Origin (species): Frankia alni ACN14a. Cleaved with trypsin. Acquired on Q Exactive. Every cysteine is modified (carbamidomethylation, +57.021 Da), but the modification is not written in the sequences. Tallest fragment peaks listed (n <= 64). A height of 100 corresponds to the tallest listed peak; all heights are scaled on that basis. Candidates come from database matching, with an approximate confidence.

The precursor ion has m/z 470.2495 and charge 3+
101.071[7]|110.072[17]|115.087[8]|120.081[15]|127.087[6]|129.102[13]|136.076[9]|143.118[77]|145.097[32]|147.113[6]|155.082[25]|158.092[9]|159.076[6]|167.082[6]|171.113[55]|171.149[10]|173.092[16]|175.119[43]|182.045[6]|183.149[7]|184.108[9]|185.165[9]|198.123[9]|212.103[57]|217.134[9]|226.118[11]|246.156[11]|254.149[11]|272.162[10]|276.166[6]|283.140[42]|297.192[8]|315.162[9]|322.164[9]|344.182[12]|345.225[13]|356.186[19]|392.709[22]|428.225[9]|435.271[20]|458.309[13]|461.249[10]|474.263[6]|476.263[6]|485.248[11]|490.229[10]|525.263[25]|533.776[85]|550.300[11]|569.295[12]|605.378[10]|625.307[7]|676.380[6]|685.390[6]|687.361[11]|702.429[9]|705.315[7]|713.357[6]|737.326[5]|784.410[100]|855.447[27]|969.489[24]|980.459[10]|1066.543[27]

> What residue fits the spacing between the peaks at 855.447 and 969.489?
For a gap of 114.042, the match is asparagine (N), with residue mass 114.043.

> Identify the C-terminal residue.
Residue: arginine (R).

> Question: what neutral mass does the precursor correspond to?
1407.727 Da, the result of (m/z minus 1.00728) times 3.

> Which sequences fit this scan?
VATAPNAPHDFLR 0.99

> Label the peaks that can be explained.
784.41 = y(6), 533.78 = y(9)++, 143.12 = a(2), 212.10 = internal PN, 171.11 = b(2), 175.12 = y(1), 283.14 = internal APN, 145.10 = internal AT-CO, 855.45 = y(7), 1066.54 = y(9), 525.26 = y(9)-NH3++, 155.08 = internal AT-H2O, 969.49 = y(8), 392.71 = y(6)++, 435.27 = y(3), 110.07 = imm. H, 173.09 = internal AT, 120.08 = imm. F, 344.18 = y(5)++, 569.30 = y(10)++, 550.30 = y(4), 485.25 = y(8)++, 254.15 = b(3)-H2O, 687.36 = y(5), 272.16 = b(3), 158.09 = y(1)-NH3, 428.23 = y(7)++, 184.11 = internal PN-CO

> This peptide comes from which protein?
DUF302 domain-containing protein (FRAAL5000, Q0RFV0), residues 64 to 76.

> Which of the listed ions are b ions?
b2 and b3.